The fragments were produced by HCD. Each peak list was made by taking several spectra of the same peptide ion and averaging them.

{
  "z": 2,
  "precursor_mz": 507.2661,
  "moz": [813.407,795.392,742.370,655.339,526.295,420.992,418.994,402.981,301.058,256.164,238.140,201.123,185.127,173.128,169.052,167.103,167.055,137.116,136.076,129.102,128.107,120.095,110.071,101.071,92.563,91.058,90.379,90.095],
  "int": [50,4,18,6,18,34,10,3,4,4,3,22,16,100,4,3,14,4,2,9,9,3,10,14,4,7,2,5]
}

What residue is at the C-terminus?
Arginine (R).

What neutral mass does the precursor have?
1012.518 Da, the result of (m/z minus 1.00728) times 2.

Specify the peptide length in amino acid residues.
It has 10 residues.

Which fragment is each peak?
173.128 → a2+
185.127 → y1+
201.123 → b2+
256.164 → y2+
526.295 → y5+
655.339 → y6+
742.370 → y7+
795.392 → y8-H2O+
813.407 → y8+

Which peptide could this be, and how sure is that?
{"TVASEGNVAR(+10.01)": 0.99}

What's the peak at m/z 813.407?
Peak at m/z 813.407, assigned y8+: the last 8 residues (ASEGNVAR), charge 1+.

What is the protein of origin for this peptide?
Large ribosomal subunit protein bL31B (ykgM, P0A7N1), residues 63 to 72.